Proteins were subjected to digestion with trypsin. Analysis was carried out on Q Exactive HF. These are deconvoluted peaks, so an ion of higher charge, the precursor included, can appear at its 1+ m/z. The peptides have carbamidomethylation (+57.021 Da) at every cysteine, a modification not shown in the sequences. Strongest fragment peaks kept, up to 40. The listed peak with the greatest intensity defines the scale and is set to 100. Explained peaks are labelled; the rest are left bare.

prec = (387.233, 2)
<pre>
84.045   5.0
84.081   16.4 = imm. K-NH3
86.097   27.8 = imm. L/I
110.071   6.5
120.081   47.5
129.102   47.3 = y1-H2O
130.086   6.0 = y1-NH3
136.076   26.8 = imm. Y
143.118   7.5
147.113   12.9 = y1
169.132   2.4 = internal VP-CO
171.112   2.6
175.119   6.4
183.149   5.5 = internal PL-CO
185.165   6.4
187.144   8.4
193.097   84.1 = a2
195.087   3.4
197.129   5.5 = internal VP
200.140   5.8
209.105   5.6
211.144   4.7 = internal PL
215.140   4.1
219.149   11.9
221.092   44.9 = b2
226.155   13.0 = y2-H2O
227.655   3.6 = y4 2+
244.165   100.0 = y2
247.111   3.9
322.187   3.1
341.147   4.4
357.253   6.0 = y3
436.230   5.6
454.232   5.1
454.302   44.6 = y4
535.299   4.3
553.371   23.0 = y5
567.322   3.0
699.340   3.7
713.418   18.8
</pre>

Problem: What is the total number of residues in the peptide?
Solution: Its length is 7 residues.

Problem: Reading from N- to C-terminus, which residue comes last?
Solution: Residue: lysine (K).

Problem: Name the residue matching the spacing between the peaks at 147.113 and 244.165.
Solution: The match is proline (P): gap 97.052, residue mass 97.053.

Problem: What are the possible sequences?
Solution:
1) GYVPLPK, almost certain

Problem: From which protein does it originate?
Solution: NADP-dependent oxidoreductase domain-containing protein (BJF96_g7386, A0AA45AJE7), residues 242 to 248; number of other genes with the same peptide: 1.

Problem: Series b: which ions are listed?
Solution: b2.

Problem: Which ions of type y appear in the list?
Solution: y1, y2, y3, y4 and y5.